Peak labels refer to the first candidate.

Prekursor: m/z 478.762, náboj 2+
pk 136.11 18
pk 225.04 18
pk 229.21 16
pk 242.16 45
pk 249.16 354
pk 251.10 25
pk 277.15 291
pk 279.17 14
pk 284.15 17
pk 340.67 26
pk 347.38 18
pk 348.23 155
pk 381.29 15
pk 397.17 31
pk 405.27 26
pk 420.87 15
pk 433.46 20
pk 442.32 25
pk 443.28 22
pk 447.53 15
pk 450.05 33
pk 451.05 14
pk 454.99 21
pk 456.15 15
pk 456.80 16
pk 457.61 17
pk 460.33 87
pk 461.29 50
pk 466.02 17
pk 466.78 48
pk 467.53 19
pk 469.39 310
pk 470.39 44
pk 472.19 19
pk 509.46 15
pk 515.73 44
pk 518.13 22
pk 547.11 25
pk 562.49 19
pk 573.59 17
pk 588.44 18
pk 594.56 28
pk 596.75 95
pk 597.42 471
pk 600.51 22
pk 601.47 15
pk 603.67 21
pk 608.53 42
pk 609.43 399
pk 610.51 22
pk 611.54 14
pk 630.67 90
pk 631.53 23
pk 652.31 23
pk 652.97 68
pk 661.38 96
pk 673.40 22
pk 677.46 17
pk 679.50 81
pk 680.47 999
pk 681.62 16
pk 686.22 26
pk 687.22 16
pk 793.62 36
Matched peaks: 609.43: y(5); 680.47: y(6) +A; 793.62: y(7) +L; 277.15: b(2) +YL; 348.23: b(3) +A; 673.40: b(6) +PVE; 249.16: a(2); 469.39: parent-H2O++; 610.51: y(5) isotope; 681.62: y(6) isotope
Plausible peptides:
1) YLAPVEEK[+8.0142] [90%]
Theoretical neutral mass: 955.5106 Da
Backbone bonds with an ion: 4 of 7
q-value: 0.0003
Source protein: Septation ring formation regulator EzrA (ezrA, A6QHQ1)
Protein positions: 80-87
Precursor neutral mass: 955.509 Da
Order not shown by the fragments: P4-E6, E7-K8

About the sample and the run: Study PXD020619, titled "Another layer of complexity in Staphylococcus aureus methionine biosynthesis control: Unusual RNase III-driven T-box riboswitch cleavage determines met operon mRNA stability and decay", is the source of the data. organism=Staphylococcus aureus subsp. aureus str. Newman. The digestion used trypsin. Method used for fragmentation: CID. MS2 resolution: low (0.5 m/z tolerance).